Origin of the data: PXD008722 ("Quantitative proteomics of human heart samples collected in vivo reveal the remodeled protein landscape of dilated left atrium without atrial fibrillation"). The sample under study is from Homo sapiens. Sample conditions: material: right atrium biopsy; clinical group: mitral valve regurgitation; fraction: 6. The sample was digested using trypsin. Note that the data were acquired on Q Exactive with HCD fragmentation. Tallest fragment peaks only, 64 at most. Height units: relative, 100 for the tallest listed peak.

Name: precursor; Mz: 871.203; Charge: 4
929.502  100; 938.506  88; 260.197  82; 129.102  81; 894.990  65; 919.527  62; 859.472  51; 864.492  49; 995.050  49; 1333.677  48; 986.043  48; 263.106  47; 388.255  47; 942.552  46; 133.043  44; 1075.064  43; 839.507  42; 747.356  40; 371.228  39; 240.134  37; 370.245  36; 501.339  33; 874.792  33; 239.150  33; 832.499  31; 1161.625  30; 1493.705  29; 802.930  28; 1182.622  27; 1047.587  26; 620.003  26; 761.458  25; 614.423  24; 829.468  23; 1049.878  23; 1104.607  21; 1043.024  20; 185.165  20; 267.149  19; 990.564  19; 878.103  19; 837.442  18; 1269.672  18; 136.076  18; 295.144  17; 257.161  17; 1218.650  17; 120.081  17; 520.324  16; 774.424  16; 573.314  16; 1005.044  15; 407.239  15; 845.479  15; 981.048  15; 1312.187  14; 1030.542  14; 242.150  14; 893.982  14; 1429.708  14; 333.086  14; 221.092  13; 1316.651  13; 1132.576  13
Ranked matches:
1) IVGHLTHALKQGEYGLASIC(cam)N(deam)GGGGASAM(ox)LIQKL, probability 99%
Mods: carbamidomethylation on C20, deamidation on N21 and oxidation on M29
Matched intensity: 70%
Bonds covered: 23 of 33
Protein match: Acetyl-CoA acetyltransferase, mitochondrial (ACAT1, P24752)
Location: 394-427
Neutral mass: 3480.783 Da
Explained peaks:
- 260.197: y2
- 388.255: y3
- 501.339: y4
- 614.423: y5
- 761.458: y6
- 832.499: y7
- 919.527: y8
- 990.564: y9
- 1047.587: y10
- 1104.607: y11
- 1161.625: y12
- 1218.650: y13
- 1333.677: y14
- 1493.705: y15
- 747.356: y15++
- 407.239: b4
- 520.324: b5
- 829.468: b8
- 942.552: b9
- 774.424: b14++
- 802.930: b15++
- 859.472: b16++
- 573.314: b16+++
- 894.990: b17++
- 938.506: b18++
- 995.050: b19++
- 1075.064: b20++
- 1132.576: b21++
- 370.245: y3-H2O
- 371.228: y3-NH3
- 1269.672: y14-CH4SO
- 1316.651: y14-NH3
- 1429.708: y15-CH4SO
- 929.502: b18-H2O++
- 986.043: b19-H2O++
- 185.165: a2
- 221.092: int YG
- 242.150: int IQ
- 257.161: int KQ
- 333.086: int C(cam)N(deam)G
- 133.043: imm. C(cam)
- 136.076: imm. Y